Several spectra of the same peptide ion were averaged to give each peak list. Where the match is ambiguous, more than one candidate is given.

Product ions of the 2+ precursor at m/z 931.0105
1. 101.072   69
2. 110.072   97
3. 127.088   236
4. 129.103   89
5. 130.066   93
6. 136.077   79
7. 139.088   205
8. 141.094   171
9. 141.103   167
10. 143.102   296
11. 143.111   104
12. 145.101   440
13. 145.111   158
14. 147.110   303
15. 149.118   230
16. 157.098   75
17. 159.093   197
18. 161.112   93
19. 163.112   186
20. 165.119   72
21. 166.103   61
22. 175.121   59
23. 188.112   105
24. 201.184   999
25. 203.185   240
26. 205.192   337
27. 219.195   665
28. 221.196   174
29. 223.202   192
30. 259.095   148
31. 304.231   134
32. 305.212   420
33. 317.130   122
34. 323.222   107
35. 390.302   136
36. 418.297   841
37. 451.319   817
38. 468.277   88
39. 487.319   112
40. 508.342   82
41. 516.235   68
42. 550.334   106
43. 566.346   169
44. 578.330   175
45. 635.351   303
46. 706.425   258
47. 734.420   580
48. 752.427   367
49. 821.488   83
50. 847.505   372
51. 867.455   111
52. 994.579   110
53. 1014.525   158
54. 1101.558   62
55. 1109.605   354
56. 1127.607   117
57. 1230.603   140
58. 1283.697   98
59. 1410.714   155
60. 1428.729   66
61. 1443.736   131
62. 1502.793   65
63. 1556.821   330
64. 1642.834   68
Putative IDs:
#1 (itraq8)-LC(cam)GVIFDWDK(itraq8), very strong
Mods: an iTRAQ 8-plex tag on the N-terminus, carbamidomethylation on C2 and an iTRAQ 8-plex tag on K10
Chemical formula: C72[13C]14H133N19[15N]2O22S
Backbone bonds with an ion: 9 of 9
From protein: Inducible lysine decarboxylase (cadA, P0A9H3)
Position in protein: 52-61
Organism: Escherichia coli
Order taken from the database: none
Assigned peaks: [(451.32, "y1"), (566.35, "y2"), (752.43, "y3"), (867.46, "y4"), (1014.53, "y5"), (1127.61, "y6"), (1283.70, "y8"), (1443.74, "y9"), (418.30, "b1"), (578.33, "b2"), (635.35, "b3"), (734.42, "b4"), (847.51, "b5"), (994.58, "b6"), (1109.61, "b7"), (1410.71, "b9"), (390.30, "a1"), (550.33, "a2"), (706.43, "a4"), (317.13, "internal-C(cam)GV"), (159.09, "imm. W"), (305.21, "intact tag")]

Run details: Organism of origin: Escherichia coli. These are HCD spectra.